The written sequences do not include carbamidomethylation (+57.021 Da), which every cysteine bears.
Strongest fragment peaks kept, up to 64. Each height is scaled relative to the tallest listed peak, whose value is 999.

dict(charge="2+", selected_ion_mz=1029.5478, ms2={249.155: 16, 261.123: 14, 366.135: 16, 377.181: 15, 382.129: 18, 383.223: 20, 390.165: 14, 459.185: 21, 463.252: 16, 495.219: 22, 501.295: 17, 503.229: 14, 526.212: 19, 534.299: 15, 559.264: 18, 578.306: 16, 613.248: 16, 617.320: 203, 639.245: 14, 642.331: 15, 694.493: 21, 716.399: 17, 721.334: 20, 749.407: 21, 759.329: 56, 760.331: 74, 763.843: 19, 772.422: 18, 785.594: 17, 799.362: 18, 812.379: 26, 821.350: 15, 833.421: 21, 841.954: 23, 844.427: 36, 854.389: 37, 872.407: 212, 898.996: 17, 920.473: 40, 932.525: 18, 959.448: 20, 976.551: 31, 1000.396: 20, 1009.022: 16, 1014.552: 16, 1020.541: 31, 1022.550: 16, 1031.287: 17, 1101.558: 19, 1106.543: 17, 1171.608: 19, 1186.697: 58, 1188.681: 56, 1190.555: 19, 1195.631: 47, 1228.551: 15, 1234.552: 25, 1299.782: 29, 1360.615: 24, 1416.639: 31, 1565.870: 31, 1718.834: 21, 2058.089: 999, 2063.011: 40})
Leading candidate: TYLDHEIPILFVGPTGTGK
Conf.: 0.90
Alternatives: none
Modified residues: none | Molecular formula: C96H148N22O28 | Calculated mass: 2057.0833 Da | Error: -1.1 ppm | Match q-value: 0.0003 | Protein: Dynein axonemal heavy chain 3 (Dnah3, Q8BW94) | Location: 2029-2047 | Protein's organism: Mus musculus | Order not fixed by the main ion series: T1-D4, H5-E6, P8-I9, G13-P14, T15-K19
Peak annotations:
- 463.252: y5
- 495.219: int. LDHE
- 617.320: y7
- 716.399: y8
- 759.329: b6
- 854.389: b7-18
- 872.407: b7
- 976.551: y10
- 1020.541: precursor-18^2
- 1186.697: y12
- 1195.631: b10
- 1299.782: y13
- 1565.870: y15
- 2058.089: precursor

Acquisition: Species: Mus musculus. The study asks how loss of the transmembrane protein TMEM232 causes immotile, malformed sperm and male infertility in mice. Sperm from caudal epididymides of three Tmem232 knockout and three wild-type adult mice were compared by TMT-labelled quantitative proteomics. Sample details: material: sperm from caudal epididymis; time: 8 weeks old; multiplexed genotypes: Tmem232 knockout and wild type. Proteolytic enzyme: trypsin. Spectrometer: timsTOF Pro. These are deconvoluted peaks, so an ion of higher charge, the precursor included, can appear at its 1+ m/z.